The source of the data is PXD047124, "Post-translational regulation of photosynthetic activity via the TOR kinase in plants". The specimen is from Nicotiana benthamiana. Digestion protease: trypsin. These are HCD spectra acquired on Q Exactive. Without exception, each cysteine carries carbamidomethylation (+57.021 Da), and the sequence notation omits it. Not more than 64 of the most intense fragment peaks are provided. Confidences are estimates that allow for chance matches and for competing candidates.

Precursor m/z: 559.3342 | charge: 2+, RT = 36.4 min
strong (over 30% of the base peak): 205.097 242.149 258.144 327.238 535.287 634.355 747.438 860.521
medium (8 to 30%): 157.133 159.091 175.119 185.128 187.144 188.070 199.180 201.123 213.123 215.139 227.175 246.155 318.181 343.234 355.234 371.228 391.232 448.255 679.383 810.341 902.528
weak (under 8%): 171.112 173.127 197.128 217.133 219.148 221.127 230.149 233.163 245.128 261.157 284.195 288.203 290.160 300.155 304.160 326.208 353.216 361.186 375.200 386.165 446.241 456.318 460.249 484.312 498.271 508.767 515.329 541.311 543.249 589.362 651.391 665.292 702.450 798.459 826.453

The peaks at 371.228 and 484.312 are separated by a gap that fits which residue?
The match is leucine or isoleucine (L/I): gap 113.084, residue mass 113.084.

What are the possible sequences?
1) SGLLLVSGPFK | 0.99

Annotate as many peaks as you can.
391.232 (y(3)), 448.255 (y(4)), 535.287 (y(5)), 634.355 (y(6)), 747.438 (y(7)), 860.521 (y(8)), 258.144 (b(3)), 371.228 (b(4)), 484.312 (b(5)), 353.216 (b(4)-H2O), 230.149 (a(3)), 343.234 (a(4)), 456.318 (a(5)), 171.112 (internal GL), 199.180 (internal LL-CO), 217.133 (internal PF-CO), 227.175 (internal LL), 245.128 (internal PF), 284.195 (internal GLL)

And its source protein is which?
60S ribosomal protein L6-like isoform X1 (LOC104222608, A0A1U7WD54, Nicotiana sylvestris), residues 111 to 121; number of other genes with the same peptide: 2.

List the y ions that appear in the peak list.
y3, y4, y5, y6, y7 and y8.

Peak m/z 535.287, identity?
At m/z 535.287: y(5), corresponding to the last 5 residues (SGPFK), charge 1+.

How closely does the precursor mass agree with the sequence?
The m/z should be 559.3344 in theory, so the error is -0.4 ppm.